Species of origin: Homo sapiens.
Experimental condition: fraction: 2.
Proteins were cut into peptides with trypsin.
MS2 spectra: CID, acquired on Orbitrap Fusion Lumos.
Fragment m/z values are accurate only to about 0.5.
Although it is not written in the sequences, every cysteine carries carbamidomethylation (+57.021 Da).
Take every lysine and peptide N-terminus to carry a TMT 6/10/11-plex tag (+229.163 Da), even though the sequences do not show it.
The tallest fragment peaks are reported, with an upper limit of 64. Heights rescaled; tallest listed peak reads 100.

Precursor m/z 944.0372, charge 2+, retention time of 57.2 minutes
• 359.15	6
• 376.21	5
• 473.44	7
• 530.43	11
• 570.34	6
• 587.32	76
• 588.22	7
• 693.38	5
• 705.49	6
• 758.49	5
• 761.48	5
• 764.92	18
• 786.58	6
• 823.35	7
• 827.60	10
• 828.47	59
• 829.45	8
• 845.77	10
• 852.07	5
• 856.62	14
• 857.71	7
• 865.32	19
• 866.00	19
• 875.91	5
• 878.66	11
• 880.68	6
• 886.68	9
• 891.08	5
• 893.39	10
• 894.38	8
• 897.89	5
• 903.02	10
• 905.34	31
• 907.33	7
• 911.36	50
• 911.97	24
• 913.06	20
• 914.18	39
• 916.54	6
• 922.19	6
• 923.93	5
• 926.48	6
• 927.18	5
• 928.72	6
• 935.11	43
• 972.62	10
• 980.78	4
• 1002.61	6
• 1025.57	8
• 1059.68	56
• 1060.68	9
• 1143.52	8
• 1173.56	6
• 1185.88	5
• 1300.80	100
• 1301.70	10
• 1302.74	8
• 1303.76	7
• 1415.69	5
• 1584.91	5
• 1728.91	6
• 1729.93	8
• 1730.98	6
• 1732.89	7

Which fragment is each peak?
y4 at 530.43 | y5 at 587.32 | y7 at 1059.68 | y10 at 1415.69 | y11²⁺ at 764.92 | b1 at 359.15 | b5 at 828.47 | b6 at 1185.88 | b7 at 1300.80 | b10 at 1584.91 | y5-NH3 at 570.34 | precursor-H2O²⁺ at 935.11 | y5 M+1 at 588.22 | b5 M+1 at 829.45 | y7 M+1 at 1060.68 | b7 M+1 at 1301.70

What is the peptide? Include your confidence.
EILQDKDGLNQR, high, 99%

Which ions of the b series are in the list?
b1, b5, b6, b7 and b10.

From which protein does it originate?
Nucleolar protein 6 (NOL6, Q9H6R4), residues 187 to 198.

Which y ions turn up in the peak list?
y4, y5, y7, y10 and y11.